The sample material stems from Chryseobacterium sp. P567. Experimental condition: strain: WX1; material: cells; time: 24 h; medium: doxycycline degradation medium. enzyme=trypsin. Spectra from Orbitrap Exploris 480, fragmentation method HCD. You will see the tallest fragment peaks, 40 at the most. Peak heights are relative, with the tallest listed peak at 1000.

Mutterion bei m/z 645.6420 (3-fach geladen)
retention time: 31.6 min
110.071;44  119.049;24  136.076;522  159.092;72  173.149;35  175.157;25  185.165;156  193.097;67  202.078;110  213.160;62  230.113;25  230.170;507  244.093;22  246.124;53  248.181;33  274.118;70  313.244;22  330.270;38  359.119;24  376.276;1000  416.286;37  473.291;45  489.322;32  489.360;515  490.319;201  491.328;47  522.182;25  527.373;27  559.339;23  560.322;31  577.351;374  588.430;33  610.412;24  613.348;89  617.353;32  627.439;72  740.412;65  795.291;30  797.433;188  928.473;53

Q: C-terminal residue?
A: K = lysine.

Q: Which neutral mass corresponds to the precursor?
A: The expression (m/z − 1.00728) × 3 evaluates to 1933.904 Da.

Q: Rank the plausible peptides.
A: {"LVSWYDNEMGYSNK(+229.16)": "99%"}

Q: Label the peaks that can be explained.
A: 136.076 imm. Y | 159.092 imm. W | 185.165 a2 | 213.160 b2 | 230.170 tag ion | 244.093 internal-NE | 246.124 internal-SW-CO | 274.118 internal-SW | 359.119 internal-DNE | 376.276 y1 | 473.291 y2-NH3 | 490.319 y2 | 522.182 internal-YDNE | 559.339 y3-H2O | 560.322 y3-NH3 | 577.351 y3 | 740.412 y4 | 797.433 y5 | 928.473 y6